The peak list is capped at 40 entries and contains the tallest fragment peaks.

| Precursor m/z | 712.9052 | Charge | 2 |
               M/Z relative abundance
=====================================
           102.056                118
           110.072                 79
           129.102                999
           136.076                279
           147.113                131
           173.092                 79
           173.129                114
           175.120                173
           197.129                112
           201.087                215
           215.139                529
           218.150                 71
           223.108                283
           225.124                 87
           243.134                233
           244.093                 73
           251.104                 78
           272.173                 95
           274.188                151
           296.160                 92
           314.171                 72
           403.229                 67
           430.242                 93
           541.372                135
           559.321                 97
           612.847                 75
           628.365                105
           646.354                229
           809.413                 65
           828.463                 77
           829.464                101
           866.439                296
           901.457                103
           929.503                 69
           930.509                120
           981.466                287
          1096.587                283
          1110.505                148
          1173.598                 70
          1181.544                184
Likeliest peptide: SLKPEEAEPLLAK (confidence 90%)
Calculated mass: 1423.7922 Da
Explained intensity: 29%
Source protein: Nuclear anchorage protein 1 (anc-1, Q9N4M4)
Neutral mass: 1423.796 Da
Order taken from the database: S1-L2, P4-E8, P9-L11
Fragment annotation: 102.056 imm E, 129.102 y1-H2O, 147.113 y1, 173.129 a2, 218.150 y2, 541.372 y5, 612.847 y11(2+), 1096.587 y10

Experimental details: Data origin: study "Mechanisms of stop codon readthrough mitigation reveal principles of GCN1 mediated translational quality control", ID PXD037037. The study's record names Caenorhabditis elegans and Homo sapiens. Cleavage enzyme: trypsin. Instrument and fragmentation method: Q Exactive HF, HCD.